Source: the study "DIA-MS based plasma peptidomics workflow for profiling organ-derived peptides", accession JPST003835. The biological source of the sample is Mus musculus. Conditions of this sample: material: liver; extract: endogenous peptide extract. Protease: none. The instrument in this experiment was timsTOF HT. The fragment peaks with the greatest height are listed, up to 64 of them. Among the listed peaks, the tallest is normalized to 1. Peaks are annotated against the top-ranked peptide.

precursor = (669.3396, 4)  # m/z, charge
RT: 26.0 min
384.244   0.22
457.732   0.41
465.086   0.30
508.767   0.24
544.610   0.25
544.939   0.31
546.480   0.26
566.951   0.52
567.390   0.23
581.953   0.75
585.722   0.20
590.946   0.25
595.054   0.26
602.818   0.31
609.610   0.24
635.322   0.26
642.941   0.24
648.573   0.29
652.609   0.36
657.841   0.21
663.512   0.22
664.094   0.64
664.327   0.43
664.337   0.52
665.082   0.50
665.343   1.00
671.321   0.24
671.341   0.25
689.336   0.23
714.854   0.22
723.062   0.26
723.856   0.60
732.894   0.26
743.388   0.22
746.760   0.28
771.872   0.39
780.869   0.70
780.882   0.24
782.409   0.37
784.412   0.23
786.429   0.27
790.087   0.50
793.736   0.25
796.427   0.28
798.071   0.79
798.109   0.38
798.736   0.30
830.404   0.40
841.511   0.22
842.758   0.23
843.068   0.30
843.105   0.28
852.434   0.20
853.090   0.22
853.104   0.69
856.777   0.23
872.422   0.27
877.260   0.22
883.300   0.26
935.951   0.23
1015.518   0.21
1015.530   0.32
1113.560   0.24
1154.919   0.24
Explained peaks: 798.071: b21+++; 780.869: b14++; 723.856: b13++; 665.082: prec-NH3++++; 457.732: y7++; 830.404: b15++; 771.872: b14-H2O++; 872.422: b16-NH3++; 786.429: y6+; 935.951: b17-H2O++; 714.854: b13-H2O++; 1015.518: y8+; 852.434: b22+++
Peptide matches:
  AVDVKRFNSANEDNVTQVRTFYT 90%
PTMs: none; Chemical formula: C116H180N34O39; Precursor mass error: +5.5 ppm; Protein: Catalase (Cat, P24270); Protein positions: 426-448